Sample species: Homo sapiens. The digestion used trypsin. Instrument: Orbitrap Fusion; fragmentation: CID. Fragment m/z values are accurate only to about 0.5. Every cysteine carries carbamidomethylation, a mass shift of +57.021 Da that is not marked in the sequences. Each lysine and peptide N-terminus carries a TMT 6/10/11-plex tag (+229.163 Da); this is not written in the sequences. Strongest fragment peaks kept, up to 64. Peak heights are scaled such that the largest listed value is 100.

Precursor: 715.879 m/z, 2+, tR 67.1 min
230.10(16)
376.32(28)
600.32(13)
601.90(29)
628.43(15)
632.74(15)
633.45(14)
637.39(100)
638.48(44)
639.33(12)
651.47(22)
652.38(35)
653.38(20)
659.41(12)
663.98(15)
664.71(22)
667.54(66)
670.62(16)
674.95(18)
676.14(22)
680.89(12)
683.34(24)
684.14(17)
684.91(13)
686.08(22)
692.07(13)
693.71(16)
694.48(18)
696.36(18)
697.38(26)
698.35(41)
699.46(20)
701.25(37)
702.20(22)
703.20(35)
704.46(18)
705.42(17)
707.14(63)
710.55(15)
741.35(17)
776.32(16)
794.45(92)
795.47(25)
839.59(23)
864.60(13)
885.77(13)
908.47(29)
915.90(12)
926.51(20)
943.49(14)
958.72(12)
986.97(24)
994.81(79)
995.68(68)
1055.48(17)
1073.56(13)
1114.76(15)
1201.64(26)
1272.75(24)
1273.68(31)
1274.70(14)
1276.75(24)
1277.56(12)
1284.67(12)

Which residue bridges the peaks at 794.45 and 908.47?
The gap equals 114.02 and corresponds to asparagine (N), which has a residue mass of 114.04.

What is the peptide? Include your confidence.
1) SSTSSDNFK, high, 99%

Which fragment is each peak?
y1 or a2 376.32; y3 637.39; y3+i 638.48; precursor-H2O^2 707.14; b6-H2O 776.32; b6 794.45; b6+i 795.47; y5 839.59; b7 908.47; y6 926.51; b8 1055.48

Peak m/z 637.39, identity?
m/z 637.39 is y3: the last 3 residues (NFK), charge 1+.

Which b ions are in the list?
b6, b7 and b8.

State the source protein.
NHS-like protein 1 (NHSL1, Q5SYE7), residues 1416 to 1424.

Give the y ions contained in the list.
y3, y5 and y6.